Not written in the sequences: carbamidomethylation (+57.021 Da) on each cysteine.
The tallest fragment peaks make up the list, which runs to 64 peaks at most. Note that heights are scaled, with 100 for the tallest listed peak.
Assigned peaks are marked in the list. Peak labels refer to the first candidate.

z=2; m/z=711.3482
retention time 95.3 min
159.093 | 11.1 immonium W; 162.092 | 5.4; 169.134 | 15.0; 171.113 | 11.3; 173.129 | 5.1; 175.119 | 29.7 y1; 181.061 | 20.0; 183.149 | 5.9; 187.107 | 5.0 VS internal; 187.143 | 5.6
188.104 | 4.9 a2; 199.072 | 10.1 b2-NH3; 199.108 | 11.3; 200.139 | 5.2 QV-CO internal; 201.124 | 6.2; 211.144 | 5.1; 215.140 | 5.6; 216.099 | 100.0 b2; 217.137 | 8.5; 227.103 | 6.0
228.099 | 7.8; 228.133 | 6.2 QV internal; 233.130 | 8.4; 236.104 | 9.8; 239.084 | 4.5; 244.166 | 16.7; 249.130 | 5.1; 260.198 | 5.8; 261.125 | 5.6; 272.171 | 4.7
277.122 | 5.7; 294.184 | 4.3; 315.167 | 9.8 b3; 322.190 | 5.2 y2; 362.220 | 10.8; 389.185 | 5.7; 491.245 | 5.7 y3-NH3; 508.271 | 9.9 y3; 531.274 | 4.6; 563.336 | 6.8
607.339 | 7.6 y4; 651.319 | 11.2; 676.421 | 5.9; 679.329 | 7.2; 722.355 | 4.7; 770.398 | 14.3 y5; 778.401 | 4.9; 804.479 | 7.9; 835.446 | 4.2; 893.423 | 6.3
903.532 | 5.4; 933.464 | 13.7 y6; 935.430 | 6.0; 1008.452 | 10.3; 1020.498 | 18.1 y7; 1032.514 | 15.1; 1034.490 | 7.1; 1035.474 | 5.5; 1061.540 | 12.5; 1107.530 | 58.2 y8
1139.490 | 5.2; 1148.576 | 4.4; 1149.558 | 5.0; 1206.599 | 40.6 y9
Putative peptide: SQVSSYYVWFR
Match probability: 99%
Runners-up: none
Modifications: none | Molecular formula: C68H92N16O18 | Theoretical neutral mass: 1420.6776 Da | Cleavages seen: 9 of 10 | Measured neutral mass: 1420.682 Da | Stretches of unproven order: S1-Q2

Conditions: Sample organism: Bombyx mori. Conditions of this sample: material: whole animal; time: pupa, day 3 post-pupation; stage: pupa. Proteolysis: trypsin. Spectra were recorded on Orbitrap Exploris 480 using HCD fragmentation.